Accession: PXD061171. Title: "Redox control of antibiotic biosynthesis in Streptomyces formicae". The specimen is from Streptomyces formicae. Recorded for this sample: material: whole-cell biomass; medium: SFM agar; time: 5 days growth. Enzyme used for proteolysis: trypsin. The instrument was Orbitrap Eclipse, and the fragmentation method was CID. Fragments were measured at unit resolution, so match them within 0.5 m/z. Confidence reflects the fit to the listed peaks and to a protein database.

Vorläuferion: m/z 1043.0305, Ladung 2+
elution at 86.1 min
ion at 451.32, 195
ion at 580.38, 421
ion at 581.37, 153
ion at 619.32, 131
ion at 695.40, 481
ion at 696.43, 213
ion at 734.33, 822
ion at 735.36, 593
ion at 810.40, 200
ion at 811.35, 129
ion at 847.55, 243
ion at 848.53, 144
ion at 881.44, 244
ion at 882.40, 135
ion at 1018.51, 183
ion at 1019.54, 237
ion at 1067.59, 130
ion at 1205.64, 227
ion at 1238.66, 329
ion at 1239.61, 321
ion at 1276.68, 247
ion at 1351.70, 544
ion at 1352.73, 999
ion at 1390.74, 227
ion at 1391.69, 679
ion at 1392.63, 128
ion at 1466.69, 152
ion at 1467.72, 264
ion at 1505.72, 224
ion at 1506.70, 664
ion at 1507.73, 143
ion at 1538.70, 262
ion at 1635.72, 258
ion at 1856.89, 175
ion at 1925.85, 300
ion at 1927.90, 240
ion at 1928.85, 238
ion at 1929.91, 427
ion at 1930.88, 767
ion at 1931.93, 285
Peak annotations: 451.32 y1; 580.38 y2; 695.40 y3; 810.40 y4; 881.44 y5; 1067.59 y6; 1238.66 y8; 1351.70 y9; 1466.69 y10; 619.32 b3; 734.33 b4; 847.55 b5; 1018.51 b7; 1390.74 b10; 1505.72 b11; 581.37 y2 M+1; 696.43 y3 M+1; 811.35 y4 M+1; 848.53 b5 M+1; 882.40 y5 M+1; 1239.61 y8 M+1
Best hit: (tmtpro)-GWADLGNWADDEK(tmtpro) (high, 99%)
Modifications: a TMTpro tag on the N-terminus and a TMTpro tag on K13 | Chemical formula: C81[13C]14H139N19[15N]4O29 | Theoretical neutral mass: 2084.0460 Da | Precursor error: +0.2 ppm | Share of listed intensity explained: 44% | Measured neutral mass: 2084.046 Da